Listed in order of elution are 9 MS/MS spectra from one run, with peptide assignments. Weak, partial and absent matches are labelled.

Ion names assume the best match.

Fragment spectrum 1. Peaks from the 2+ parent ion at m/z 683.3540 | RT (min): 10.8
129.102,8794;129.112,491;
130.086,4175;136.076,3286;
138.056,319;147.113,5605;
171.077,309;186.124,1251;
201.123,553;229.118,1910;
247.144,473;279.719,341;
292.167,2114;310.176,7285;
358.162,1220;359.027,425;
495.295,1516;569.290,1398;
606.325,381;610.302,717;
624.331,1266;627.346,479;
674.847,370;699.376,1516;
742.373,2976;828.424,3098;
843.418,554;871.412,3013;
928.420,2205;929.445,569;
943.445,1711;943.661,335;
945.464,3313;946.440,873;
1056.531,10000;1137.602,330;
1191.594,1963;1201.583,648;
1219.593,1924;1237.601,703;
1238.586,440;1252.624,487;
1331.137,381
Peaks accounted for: 129.102 y1-H2O; 130.086 y1-NH3; 136.076 imm(Y); 147.113 y1; 292.167 y2-H2O; 310.176 y2; 610.302 b11^2; 624.331 b6-NH3; 1056.531 b10; 1191.594 a11; 1201.583 b11-H2O; 1219.593 b11; 1237.601 y11
Proposed peptide: KAQDVVSNVN[+0.9840]YK [long shot]; or KAQDVVSN[+0.9840]VNYK [long shot]; or KAQ[+0.9840]DVVSNVNYK [long shot]
The doubt is over which residue is modified.
Observed mass: 1364.693 Da

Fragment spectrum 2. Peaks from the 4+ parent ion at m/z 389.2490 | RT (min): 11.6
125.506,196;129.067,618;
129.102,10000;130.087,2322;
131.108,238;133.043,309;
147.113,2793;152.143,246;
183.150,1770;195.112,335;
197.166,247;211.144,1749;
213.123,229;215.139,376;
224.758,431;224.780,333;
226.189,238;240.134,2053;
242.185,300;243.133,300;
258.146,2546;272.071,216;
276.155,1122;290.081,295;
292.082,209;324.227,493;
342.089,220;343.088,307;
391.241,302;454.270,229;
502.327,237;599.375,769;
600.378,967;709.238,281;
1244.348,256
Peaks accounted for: -
Proposed peptide: none found
Observed mass: 1552.967 Da

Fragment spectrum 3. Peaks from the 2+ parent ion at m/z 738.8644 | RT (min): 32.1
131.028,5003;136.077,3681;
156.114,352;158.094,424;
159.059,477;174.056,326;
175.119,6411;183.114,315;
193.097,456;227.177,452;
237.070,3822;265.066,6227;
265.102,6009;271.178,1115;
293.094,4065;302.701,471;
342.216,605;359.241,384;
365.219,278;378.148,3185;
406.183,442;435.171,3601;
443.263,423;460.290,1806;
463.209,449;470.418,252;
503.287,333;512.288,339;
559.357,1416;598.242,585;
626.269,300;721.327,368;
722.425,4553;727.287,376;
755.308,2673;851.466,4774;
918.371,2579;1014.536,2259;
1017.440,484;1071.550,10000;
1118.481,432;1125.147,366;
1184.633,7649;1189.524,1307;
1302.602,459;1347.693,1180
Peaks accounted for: -
Proposed peptide: not identified
Observed mass: 1475.714 Da

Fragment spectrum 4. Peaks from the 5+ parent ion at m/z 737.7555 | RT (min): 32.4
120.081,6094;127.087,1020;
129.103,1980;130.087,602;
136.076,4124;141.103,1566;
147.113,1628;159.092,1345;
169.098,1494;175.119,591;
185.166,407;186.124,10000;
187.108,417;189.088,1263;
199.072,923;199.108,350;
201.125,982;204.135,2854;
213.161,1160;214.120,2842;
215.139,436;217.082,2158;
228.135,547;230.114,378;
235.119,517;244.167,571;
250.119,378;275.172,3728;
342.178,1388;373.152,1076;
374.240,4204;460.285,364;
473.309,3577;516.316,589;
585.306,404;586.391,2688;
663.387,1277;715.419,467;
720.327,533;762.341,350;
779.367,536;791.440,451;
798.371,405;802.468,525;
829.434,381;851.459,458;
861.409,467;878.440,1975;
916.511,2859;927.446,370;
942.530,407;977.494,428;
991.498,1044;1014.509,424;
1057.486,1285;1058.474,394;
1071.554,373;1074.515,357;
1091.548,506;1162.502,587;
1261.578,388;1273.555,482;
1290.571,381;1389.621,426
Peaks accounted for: 120.081 imm(F); 129.103 y1-H2O; 130.087 y1-NH3; 136.076 imm(Y); 147.113 y1; 185.166 int IV-CO; 186.124 a2; 187.108 y2-NH3; 189.088 int TS; 199.072 int TD-H2O; 201.125 int VT; 204.135 y2; 213.161 int IV; 214.120 b2; 217.082 int TD; 228.135 int VQ; 230.114 int TQ; 235.119 int PH; 275.172 y3; 342.178 b3; 374.240 y4; 473.309 y5; 586.391 y6; 802.468 y8; 916.511 y10; 927.446 y17^2
Proposed peptide: NVQFNYPHTSVTDVTQNNFHN[+0.9840]YFGGSEIVVAGK [long shot]; or NVQFNYPHTSVTDVTQNN[+0.9840]FHNYFGGSEIVVAGK [long shot]; or NVQFNYPHTSVTDVTQN[+0.9840]NFHNYFGGSEIVVAGK [long shot]; or NVQFNYPHTSVTDVTQNNFHNYFGGSEIVVAGK at M+1 [long shot]
Observed mass: 3683.741 Da

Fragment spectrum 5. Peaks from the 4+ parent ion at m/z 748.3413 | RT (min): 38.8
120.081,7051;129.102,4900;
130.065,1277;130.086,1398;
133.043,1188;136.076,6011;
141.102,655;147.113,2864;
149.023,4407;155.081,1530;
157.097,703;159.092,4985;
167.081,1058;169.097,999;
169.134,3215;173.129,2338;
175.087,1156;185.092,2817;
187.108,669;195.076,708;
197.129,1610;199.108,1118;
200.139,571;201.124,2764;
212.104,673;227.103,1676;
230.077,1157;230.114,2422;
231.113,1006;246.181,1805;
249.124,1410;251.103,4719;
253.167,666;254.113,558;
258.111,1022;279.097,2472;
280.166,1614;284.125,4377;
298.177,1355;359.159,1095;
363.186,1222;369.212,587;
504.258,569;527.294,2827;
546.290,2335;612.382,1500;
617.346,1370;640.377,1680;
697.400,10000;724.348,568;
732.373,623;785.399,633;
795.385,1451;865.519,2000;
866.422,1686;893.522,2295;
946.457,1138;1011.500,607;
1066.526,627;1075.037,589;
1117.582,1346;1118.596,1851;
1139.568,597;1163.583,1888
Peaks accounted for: 120.081 imm(F); 129.102 y1-H2O; 130.086 y1-NH3; 133.043 imm(C(cam)); 147.113 y1; 363.186 y3; 724.348 y6; 795.385 y7; 866.422 y8; 1163.583 y11
Proposed peptide: SHC[+57.0215]IAEVENDEM[+15.9949]PADLPSLAADFVESK [long shot]
Observed mass: 2989.336 Da

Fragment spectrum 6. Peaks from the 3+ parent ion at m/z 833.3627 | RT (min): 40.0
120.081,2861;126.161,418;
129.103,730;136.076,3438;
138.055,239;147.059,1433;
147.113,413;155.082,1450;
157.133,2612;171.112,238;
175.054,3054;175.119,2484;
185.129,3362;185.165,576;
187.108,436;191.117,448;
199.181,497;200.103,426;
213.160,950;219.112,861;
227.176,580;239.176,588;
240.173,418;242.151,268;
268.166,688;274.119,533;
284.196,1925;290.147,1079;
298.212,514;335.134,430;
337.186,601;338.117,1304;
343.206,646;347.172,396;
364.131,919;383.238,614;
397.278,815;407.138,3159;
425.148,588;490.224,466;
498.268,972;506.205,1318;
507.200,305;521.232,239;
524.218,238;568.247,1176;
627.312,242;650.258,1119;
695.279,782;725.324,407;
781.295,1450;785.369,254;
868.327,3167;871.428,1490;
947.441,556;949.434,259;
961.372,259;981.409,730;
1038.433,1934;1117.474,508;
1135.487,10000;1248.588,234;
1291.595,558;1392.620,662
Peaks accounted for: 120.081 imm(F); 136.076 imm(Y); 147.059 a1; 155.082 int PG; 171.112 int GL; 175.054 b1; 175.119 y1; 187.108 int SV; 268.166 int LPG; 290.147 y2; 335.134 int NGY; 338.117 b2; 407.138 b3-H2O; 425.148 b3; 490.224 y4; 506.205 b4-H2O; 524.218 b4; 568.247 y10^2; 650.258 y5; 695.279 b6; 781.295 y6; 868.327 y7; 981.409 y8; 1038.433 y9; 1117.474 y10-H2O; 1135.487 y10; 1248.588 y11; 1392.620 y13
Proposed peptide: [+43.0058]-MYSVNGYTFGSLPGLSMC[+57.0215]AEDR [very likely]
Modifications: carbamylation on the N-terminus and carbamidomethylation on C18
Formula: C106H160N28O36S3
Monoisotopic mass: 2497.0712 Da
Mass error: -2.0 ppm
Backbone bonds with an ion: 16 of 21
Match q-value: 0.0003
Observed mass: 2497.066 Da

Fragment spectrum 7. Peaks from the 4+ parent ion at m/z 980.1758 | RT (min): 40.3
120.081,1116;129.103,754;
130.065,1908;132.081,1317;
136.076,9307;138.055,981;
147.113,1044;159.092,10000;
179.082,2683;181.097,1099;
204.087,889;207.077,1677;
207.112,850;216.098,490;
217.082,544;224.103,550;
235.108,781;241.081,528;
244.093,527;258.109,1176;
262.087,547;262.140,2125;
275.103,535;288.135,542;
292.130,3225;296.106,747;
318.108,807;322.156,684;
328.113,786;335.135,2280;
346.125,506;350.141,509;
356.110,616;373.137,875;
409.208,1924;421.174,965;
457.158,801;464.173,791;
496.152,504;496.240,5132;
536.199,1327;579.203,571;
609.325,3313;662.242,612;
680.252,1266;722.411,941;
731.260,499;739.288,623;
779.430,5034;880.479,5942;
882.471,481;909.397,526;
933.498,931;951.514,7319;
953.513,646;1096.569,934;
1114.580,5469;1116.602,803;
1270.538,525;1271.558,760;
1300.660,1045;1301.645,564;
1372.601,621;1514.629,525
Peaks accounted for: 120.081 imm(F); 129.103 y1-H2O; 136.076 imm(Y); 147.113 y1; 159.092 imm(W); 179.082 a1; 207.077 b1; 207.112 int YA-CO; 216.098 int AGS; 217.082 int DT; 235.108 int YA; 244.093 int GDA; 258.109 int QE; 262.087 int TC[+57.0215]; 262.140 y2; 288.135 int TW; 318.108 b2-NH3; 328.113 int EDT-H2O; 335.135 b2; 346.125 int EDT; 373.137 int QED; 409.208 y3; 496.152 int C[+57.0215]YGD; 496.240 y4; 579.203 b4; 609.325 y5; 662.242 b5-H2O; 680.252 b5; 722.411 y6; 779.430 y7; 880.479 y8; 933.498 y9-H2O; 951.514 y9; 1096.569 y10-H2O; 1114.580 y10; 1300.660 y11
Proposed peptide: [+43.0058]-YQEDTC[+57.0215]YGDAGSAFAVHDLEEDTWYATGILSFDK [long shot]
Observed mass: 3916.674 Da

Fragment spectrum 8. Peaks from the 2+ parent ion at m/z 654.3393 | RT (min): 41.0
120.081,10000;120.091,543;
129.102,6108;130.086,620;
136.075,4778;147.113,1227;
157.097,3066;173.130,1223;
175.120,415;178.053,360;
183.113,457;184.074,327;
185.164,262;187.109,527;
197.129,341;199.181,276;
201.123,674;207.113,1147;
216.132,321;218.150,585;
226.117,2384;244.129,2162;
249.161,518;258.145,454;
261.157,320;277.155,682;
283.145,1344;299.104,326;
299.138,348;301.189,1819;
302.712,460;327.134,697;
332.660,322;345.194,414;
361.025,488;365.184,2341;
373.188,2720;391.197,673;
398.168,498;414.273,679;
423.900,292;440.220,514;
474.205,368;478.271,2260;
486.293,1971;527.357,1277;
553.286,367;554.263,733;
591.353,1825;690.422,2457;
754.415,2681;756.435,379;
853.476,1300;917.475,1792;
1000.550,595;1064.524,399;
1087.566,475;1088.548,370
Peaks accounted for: 120.081 imm(F); 129.102 a1; 130.086 y1-NH3; 136.075 imm(Y); 147.113 y1; 157.097 b1; 201.123 y2-NH3; 216.132 a2; 218.150 y2; 226.117 b2-H2O; 244.129 b2; 249.161 int YL-CO; 277.155 int YL; 299.138 int YY-CO; 301.189 y3-CH4SO; 327.134 int YY; 365.184 y3; 373.188 b3-H2O; 391.197 b3; 398.168 int SFY; 414.273 y4-CH4SO; 440.220 int YYL; 474.205 int FYY; 478.271 y4; 527.357 y5-CH4SO; 554.263 b4; 591.353 y5; 690.422 y6-CH4SO; 754.415 y6; 853.476 y7-CH4SO; 917.475 y7; 1000.550 y8-CH4SO
Proposed peptide: [+43.0058]-LSFYYLIM[+15.9949]AK [very likely]
Modifications: carbamylation on the N-terminus and oxidation on M8
Formula: C63H94N12O16S
Monoisotopic mass: 1306.6631 Da
Mass error: +0.7 ppm
Backbone bonds with an ion: 9 of 9
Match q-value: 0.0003
Observed mass: 1306.664 Da

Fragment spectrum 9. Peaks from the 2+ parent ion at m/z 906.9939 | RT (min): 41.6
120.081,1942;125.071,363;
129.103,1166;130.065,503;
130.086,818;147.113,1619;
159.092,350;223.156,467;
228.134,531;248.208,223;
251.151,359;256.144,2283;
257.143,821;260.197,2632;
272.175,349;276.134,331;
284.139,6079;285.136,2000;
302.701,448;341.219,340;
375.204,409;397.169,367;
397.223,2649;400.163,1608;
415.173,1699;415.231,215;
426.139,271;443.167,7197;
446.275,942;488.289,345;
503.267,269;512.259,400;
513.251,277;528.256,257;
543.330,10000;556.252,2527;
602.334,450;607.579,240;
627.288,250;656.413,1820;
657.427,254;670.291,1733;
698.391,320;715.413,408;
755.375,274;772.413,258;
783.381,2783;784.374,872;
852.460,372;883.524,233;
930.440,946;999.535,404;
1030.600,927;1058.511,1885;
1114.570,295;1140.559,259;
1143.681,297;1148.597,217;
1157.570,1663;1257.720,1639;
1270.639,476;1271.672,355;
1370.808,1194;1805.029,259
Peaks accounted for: 120.081 imm(F); 129.103 y1-H2O; 130.086 y1-NH3; 147.113 y1; 159.092 imm(W); 223.156 int HI-CO; 228.134 int IN; 251.151 int HI; 256.144 int PW-CO; 260.197 y2; 276.134 int FQ; 284.139 int PW; 285.136 int FH; 341.219 int INL; 375.204 int NLF; 397.223 int LPW; 415.173 a3; 443.167 b3; 446.275 y3; 488.289 int INLF; 512.259 int FHIN; 528.256 a4; 543.330 y4; 556.252 b4; 656.413 y5; 670.291 b5; 783.381 b6; 883.524 y7; 930.440 b7; 1030.600 y8; 1058.511 b8; 1140.559 b9-NH3; 1143.681 y9; 1157.570 b9; 1257.720 y10; 1270.639 b10; 1370.808 y11
Proposed peptide: [+43.0058]-DFHINLFQVLPWLK [very likely]
Modifications: carbamylation on the N-terminus
Formula: C89H129N21O20
Monoisotopic mass: 1811.9723 Da
Mass error: +0.5 ppm
Backbone bonds with an ion: 11 of 13
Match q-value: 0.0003
Observed mass: 1811.973 Da

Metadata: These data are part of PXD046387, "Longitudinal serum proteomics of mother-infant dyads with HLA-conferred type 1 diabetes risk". Sampled organism(s): Homo sapiens. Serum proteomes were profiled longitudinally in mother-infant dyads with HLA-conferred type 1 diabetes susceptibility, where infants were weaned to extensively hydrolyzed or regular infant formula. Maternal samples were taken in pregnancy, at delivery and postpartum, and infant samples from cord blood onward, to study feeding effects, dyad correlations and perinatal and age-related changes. Sample details: material: serum; clinical group: HLA-conferred type 1 diabetes risk. Proteolysis was carried out with trypsin. Run on Q Exactive HF, fragmented with HCD.